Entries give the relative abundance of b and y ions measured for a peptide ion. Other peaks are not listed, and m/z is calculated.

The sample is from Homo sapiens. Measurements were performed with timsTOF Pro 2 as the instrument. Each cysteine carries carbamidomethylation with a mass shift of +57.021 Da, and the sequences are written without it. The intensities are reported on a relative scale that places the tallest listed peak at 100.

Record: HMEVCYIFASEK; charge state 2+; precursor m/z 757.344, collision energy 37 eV
Peak: 269.107 / 100 (b2) | Peak: 276.155 / 12 (y2) |
Peak: 363.187 / 66 (y3) | Peak: 398.149 / 64 (b3) |
Peak: 434.225 / 66 (y4) | Peak: 497.218 / 45 (b4) |
Peak: 581.293 / 54 (y5) | Peak: 657.248 / 61 (b5) |
Peak: 694.377 / 15 (y6) | Peak: 820.312 / 36 (b6) |
Peak: 933.396 / 55 (b7) | Peak: 1017.471 / 25 (y8) |
Peak: 1080.464 / 32 (b8) | Peak: 1116.539 / 14 (y9) |
Peak: 1151.501 / 12 (b9) | Peak: 1245.582 / 84 (y10) |
Peak: 1376.622 / 12 (y11)

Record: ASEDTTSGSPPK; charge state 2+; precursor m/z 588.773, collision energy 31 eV
Peak: 244.166 / 16 (y2) | Peak: 341.218 / 100 (y3) |
Peak: 403.146 / 21 (b4) | Peak: 428.250 / 4 (y4) |
Peak: 485.272 / 11 (y5) | Peak: 504.194 / 13 (b5) |
Peak: 572.304 / 14 (y6) | Peak: 673.352 / 42 (y7) |
Peak: 692.273 / 8 (b7) | Peak: 749.295 / 4 (b8) |
Peak: 774.399 / 28 (y8) | Peak: 836.327 / 4 (b9) |
Peak: 889.426 / 24 (y9) | Peak: 1018.469 / 16 (y10) |
Peak: 1105.501 / 4 (y11)

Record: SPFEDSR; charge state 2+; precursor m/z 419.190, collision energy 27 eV
Peak: 262.151 / 33 (y2) | Peak: 332.160 / 6 (b3) |
Peak: 377.178 / 26 (y3) | Peak: 461.203 / 11 (b4) |
Peak: 506.221 / 39 (y4) | Peak: 576.230 / 12 (b5) |
Peak: 653.289 / 100 (y5) | Peak: 663.262 / 6 (b6) |
Peak: 750.342 / 5 (y6)

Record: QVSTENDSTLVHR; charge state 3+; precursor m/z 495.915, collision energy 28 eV
Peak: 312.178 / 65 (y2) | Peak: 313.193 / 74 (y5++) |
Peak: 411.246 / 66 (y3) | Peak: 414.222 / 85 (y7++) |
Peak: 416.214 / 13 (b4) | Peak: 471.244 / 69 (y8++) |
Peak: 524.330 / 100 (y4) | Peak: 535.765 / 40 (y9++) |
Peak: 545.257 / 59 (b5) | Peak: 586.289 / 46 (y10++) |
Peak: 625.378 / 76 (y5) | Peak: 629.805 / 65 (y11++) |
Peak: 659.299 / 14 (b6) | Peak: 712.410 / 46 (y6) |
Peak: 774.326 / 39 (b7) | Peak: 941.480 / 25 (y8) |
Peak: 1070.522 / 12 (y9)

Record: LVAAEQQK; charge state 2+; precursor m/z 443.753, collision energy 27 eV
Peak: 213.160 / 21 (b2) | Peak: 275.171 / 8 (y2) |
Peak: 284.197 / 8 (b3) | Peak: 403.230 / 12 (y3) |
Peak: 532.273 / 30 (y4) | Peak: 603.310 / 32 (y5) |
Peak: 674.347 / 100 (y6) | Peak: 773.415 / 23 (y7)

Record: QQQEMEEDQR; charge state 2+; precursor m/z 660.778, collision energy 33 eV
Peak: 303.178 / 92 (y2) | Peak: 418.204 / 57 (y3) |
Peak: 547.247 / 25 (y4) | Peak: 676.290 / 100 (y5) |
Peak: 807.330 / 57 (y6) | Peak: 936.373 / 47 (y7) |
Peak: 1018.378 / 61 (b8) | Peak: 1064.431 / 22 (y8)

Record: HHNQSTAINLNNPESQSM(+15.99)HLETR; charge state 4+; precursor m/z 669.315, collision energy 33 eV
Peak: 275.125 / 37 (b2) | Peak: 276.167 / 21 (y2) |
Peak: 302.633 / 38 (b5++) | Peak: 328.180 / 37 (y5++) |
Peak: 353.157 / 17 (b6++) | Peak: 388.675 / 35 (b7++) |
Peak: 389.168 / 33 (b3) | Peak: 405.209 / 8 (y3) |
Peak: 445.213 / 41 (y7++) | Peak: 445.217 / 53 (b8++) |
Peak: 502.239 / 40 (b9++) | Peak: 517.227 / 6 (b4) |
Peak: 518.293 / 19 (y4) | Peak: 552.759 / 36 (y9++) |
Peak: 558.781 / 59 (b10++) | Peak: 604.259 / 39 (b5) |
Peak: 615.802 / 6 (b11++) | Peak: 617.280 / 38 (y10++) |
Peak: 655.352 / 39 (y5) | Peak: 665.806 / 67 (y11++) |
Peak: 672.824 / 28 (b12++) | Peak: 705.306 / 15 (b6) |
Peak: 722.828 / 32 (y12++) | Peak: 776.343 / 100 (b7) |
Peak: 779.849 / 32 (y13++) | Peak: 802.388 / 28 (y6) |
Peak: 829.388 / 24 (b15++) | Peak: 836.391 / 20 (y14++) |
Peak: 889.420 / 32 (y7) | Peak: 889.427 / 30 (b8) |
Peak: 893.413 / 44 (y15++) | Peak: 893.417 / 51 (b16++) |
Peak: 949.955 / 27 (y16++) | Peak: 985.473 / 16 (y17++) |
Peak: 1003.470 / 13 (b9) | Peak: 1010.451 / 17 (b18++) |
Peak: 1017.478 / 6 (y8) | Peak: 1104.510 / 7 (y9) |
Peak: 1116.554 / 14 (b10) | Peak: 1233.553 / 26 (y10)

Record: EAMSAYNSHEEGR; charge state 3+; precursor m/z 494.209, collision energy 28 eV
Peak: 201.087 / 14 (b2) | Peak: 314.146 / 23 (y5++) |
Peak: 332.127 / 23 (b3) | Peak: 357.662 / 13 (y6++) |
Peak: 361.183 / 37 (y3) | Peak: 414.683 / 100 (y7++) |
Peak: 419.159 / 27 (b4) | Peak: 490.226 / 24 (y4) |
Peak: 496.215 / 59 (y8++) | Peak: 531.734 / 58 (y9++) |
Peak: 575.250 / 98 (y10++) | Peak: 627.284 / 13 (y5) |
Peak: 640.770 / 64 (y11++) | Peak: 676.288 / 27 (y12++) |
Peak: 714.317 / 30 (y6) | Peak: 828.359 / 95 (y7) |
Peak: 991.394 / 22 (b9) | Peak: 991.423 / 25 (y8) |
Peak: 1062.460 / 14 (y9) | Peak: 1149.492 / 12 (y10)

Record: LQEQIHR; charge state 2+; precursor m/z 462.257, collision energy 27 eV
Peak: 242.150 / 39 (b2) | Peak: 312.178 / 47 (y2) |
Peak: 371.193 / 23 (b3) | Peak: 425.262 / 44 (y3) |
Peak: 499.251 / 15 (b4) | Peak: 553.320 / 38 (y4) |
Peak: 612.335 / 16 (b5) | Peak: 682.363 / 100 (y5) |
Peak: 810.422 / 23 (y6)

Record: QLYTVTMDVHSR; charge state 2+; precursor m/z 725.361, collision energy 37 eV
Peak: 242.150 / 51 (b2) | Peak: 262.151 / 18 (y2) |
Peak: 399.210 / 41 (y3) | Peak: 405.213 / 30 (b3) |
Peak: 498.278 / 37 (y4) | Peak: 506.261 / 33 (b4) |
Peak: 605.329 / 43 (b5) | Peak: 613.305 / 72 (y5) |
Peak: 744.346 / 45 (y6) | Peak: 845.393 / 100 (y7) |
Peak: 944.462 / 29 (y8) | Peak: 952.444 / 8 (b8) |
Peak: 1045.510 / 45 (y9) | Peak: 1208.573 / 7 (y10)

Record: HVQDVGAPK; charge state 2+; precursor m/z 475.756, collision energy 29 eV
Peak: 237.135 / 20 (b2) | Peak: 244.166 / 50 (y2) |
Peak: 315.203 / 17 (y3) | Peak: 365.193 / 42 (b3) |
Peak: 372.224 / 47 (y4) | Peak: 471.293 / 63 (y5) |
Peak: 480.220 / 100 (b4) | Peak: 579.289 / 45 (b5) |
Peak: 586.320 / 62 (y6) | Peak: 636.310 / 80 (b6) |
Peak: 707.347 / 87 (b7) | Peak: 714.378 / 43 (y7)

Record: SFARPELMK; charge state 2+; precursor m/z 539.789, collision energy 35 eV
Peak: 235.108 / 36 (b2) | Peak: 278.153 / 32 (y2) |
Peak: 391.237 / 7 (y3) | Peak: 462.246 / 46 (b4) |
Peak: 559.299 / 42 (b5) | Peak: 617.333 / 25 (y5) |
Peak: 688.341 / 100 (b6) | Peak: 773.434 / 40 (y6) |
Peak: 801.425 / 77 (b7) | Peak: 844.471 / 40 (y7) |
Peak: 932.466 / 36 (b8) | Peak: 991.539 / 16 (y8)

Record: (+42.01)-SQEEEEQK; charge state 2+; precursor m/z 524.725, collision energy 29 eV
Peak: 275.171 / 65 (y2) | Peak: 404.214 / 22 (y3) |
Peak: 516.194 / 27 (b4) | Peak: 533.257 / 100 (y4) |
Peak: 645.236 / 10 (b5) | Peak: 662.299 / 33 (y5) |
Peak: 791.342 / 53 (y6) | Peak: 919.400 / 10 (y7)

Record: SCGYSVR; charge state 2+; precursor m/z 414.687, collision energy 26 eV
Peak: 248.070 / 5 (b2) | Peak: 274.187 / 5 (y2) |
Peak: 305.091 / 2 (b3) | Peak: 361.219 / 20 (y3) |
Peak: 524.283 / 22 (y4) | Peak: 581.304 / 100 (y5) |
Peak: 741.335 / 7 (y6)